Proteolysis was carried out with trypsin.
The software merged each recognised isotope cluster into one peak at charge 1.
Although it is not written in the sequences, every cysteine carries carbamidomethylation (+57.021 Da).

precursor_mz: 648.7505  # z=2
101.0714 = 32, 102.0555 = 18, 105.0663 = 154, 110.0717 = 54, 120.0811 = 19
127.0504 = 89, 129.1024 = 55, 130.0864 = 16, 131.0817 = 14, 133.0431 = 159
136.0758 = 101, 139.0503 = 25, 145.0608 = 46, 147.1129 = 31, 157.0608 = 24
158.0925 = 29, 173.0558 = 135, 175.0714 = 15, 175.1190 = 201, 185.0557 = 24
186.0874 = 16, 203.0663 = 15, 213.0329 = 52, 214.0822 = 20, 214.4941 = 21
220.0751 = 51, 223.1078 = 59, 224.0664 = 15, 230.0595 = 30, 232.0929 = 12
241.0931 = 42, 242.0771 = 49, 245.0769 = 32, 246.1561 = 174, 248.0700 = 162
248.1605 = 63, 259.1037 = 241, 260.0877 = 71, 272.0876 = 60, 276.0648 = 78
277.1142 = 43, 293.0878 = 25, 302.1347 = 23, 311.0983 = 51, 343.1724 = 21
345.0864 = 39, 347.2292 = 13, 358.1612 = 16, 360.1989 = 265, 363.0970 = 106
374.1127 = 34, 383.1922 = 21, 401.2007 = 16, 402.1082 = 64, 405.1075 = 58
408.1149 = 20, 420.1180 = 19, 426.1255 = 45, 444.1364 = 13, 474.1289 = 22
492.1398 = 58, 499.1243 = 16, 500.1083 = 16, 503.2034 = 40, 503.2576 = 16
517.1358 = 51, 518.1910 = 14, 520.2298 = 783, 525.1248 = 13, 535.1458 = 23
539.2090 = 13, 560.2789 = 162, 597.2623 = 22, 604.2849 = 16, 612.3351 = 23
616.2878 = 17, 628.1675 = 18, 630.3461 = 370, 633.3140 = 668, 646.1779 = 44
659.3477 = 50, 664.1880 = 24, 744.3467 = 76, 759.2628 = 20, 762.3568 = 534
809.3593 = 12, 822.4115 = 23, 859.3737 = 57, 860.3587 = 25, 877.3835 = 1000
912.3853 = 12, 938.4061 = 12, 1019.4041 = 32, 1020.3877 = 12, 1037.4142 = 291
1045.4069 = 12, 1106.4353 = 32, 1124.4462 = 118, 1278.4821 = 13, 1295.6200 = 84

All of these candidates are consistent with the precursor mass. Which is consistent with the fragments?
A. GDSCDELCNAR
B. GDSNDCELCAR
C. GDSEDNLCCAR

Pick A, GDSCDELCNAR.

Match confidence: very strong, 99%
Matched peaks: 877.3835 is y7; 520.2298 is y4; 633.3140 is y5; 762.3568 is y6; 1037.4142 is y8; 360.1989 is y3; 175.1190 is y1; 246.1561 is y2; 248.0700 is internal SC; 133.0431 is immonium C(cam); 173.0558 is b2; 1124.4462 is y9; 363.0970 is internal DSC; 276.0648 is internal CD; 744.3467 is y6-18; 260.0877 is b3; 402.1082 is b4-18; 492.1398 is internal SCDE; 405.1075 is internal CDE; 859.3737 is y7-18; 517.1358 is b5-18; 220.0751 is internal SC-28; 242.0771 is b3-18; 145.0608 is a2; 646.1779 is b6-18; 503.2034 is y4-17; 345.0864 is internal DSC-18; 245.0769 is internal DE; 1019.4041 is y8-18; 1106.4353 is y9-18; 230.0595 is internal SC-18; 158.0925 is y1-17; 860.3587 is y7-17; 664.1880 is b6; 185.0557 is internal DS-18; 535.1458 is b5; 343.1724 is y3-17; 759.2628 is b7-18; 420.1180 is b4; 102.0555 is immonium E; 616.2878 is y5-17; 186.0874 is internal NA; 358.1612 is internal DEL; 203.0663 is internal DS; 175.0714 is internal DS-28; 518.1910 is internal CDEL; 1020.3877 is y8-17; 232.0929 is a3